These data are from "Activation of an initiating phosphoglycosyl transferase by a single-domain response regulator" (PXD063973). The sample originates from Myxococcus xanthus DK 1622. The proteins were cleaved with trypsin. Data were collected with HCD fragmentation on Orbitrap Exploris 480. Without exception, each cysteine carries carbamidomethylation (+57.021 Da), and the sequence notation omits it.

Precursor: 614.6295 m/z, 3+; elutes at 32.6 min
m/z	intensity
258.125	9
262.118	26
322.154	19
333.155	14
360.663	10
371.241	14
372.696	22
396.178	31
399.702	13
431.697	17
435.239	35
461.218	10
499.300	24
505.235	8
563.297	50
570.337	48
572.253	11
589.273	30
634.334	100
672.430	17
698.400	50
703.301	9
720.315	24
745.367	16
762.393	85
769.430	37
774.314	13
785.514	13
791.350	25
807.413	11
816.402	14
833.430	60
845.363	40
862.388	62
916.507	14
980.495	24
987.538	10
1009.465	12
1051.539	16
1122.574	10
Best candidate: FNAQQMAAFAQAQLM[Oxidation]R [high, 99%]
Theoretical neutral mass: 1840.8713 Da | Error: -2.5 ppm | Bonds covered: 13 of 15 | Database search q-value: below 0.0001 | Source protein: Uncharacterized protein (MXAN_4835, Q1D2X7) | Species: Myxococcus xanthus | Measured neutral mass: 1840.867 Da | Order taken from the database: F1-N2, M15-R16
Labelled peaks: b2 at 262.118, y2 at 322.154, b3 at 333.155, y3-CH4SO at 371.241, y3 at 435.239, b4 at 461.218, y4-CH4SO at 499.300, y4 at 563.297, y5-CH4SO at 570.337, b5 at 589.273, y5 at 634.334, b6 at 720.315, y6-NH3 at 745.367, y6 at 762.393, y7-CH4SO at 769.430, b7 at 791.350, y7-NH3 at 816.402, y7 at 833.430, b8-NH3 at 845.363, b8 at 862.388, y8 at 980.495, y9-CH4SO at 987.538, b9 at 1009.465, y9 at 1051.539, y10 at 1122.574